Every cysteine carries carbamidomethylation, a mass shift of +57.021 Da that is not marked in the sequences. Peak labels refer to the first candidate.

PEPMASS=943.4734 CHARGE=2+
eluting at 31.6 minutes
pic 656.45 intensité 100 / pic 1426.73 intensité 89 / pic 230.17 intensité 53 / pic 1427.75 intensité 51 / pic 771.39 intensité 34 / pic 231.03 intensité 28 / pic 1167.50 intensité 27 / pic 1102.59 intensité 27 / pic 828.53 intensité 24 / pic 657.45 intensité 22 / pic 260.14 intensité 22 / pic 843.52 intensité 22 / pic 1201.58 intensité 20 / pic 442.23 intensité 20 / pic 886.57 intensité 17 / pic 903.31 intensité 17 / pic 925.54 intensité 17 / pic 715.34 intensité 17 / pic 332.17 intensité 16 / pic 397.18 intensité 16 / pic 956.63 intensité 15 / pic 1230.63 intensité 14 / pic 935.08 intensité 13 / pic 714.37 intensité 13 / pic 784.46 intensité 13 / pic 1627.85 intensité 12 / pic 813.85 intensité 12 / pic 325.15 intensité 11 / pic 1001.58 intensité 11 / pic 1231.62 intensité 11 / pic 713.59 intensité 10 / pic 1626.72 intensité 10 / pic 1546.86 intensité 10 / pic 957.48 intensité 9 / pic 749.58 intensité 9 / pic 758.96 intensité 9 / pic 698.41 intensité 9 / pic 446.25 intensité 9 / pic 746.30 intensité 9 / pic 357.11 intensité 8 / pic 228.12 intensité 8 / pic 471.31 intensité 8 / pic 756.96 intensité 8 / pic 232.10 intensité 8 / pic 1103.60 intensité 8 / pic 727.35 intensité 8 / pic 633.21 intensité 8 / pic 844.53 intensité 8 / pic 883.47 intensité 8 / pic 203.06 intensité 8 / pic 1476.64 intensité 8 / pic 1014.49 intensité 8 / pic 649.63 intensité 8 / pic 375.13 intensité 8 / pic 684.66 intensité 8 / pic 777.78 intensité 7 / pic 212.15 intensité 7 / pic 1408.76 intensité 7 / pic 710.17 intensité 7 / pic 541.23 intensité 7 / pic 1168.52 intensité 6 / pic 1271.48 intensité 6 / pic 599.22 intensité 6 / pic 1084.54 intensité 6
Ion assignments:
mz,ion
260.14,y2
375.13,y3
446.25,y4
656.45,y6
771.39,y7
886.57,y8
1001.58,y9
1102.59,y10
1201.58,y11
1426.73,y13
777.78,y14^2+
828.53,y15^2+
332.17,b3
784.46,b7
1230.63,b11
1626.72,b15
541.23,y5-18
1084.54,y10-18
1408.76,y13-18
442.23,b4-18
203.06,a2
657.45,y6 isotope
1103.60,y10 isotope
1231.62,b11 isotope
1427.75,y13 isotope
1627.85,b15 isotope
Sequences that fit:
  TETKPQVTDDDPLADIK	secure
Modifications: none
Chemical formula: C80H132N20O32
Mass error: +0.3 ppm
Intensity explained: 55%
Backbone bonds with an ion: 12 of 16
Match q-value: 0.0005
Neutral mass: 1884.932 Da
Stretches of unproven order: T1-E2, P5-Q6, P12-L13, I16-K17

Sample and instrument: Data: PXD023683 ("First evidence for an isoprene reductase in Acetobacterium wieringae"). Peptides were generated by digestion with trypsin. The instrument in this experiment was Orbitrap Fusion Lumos; ions were fragmented by HCD. Fragment m/z values are accurate only to about 0.5.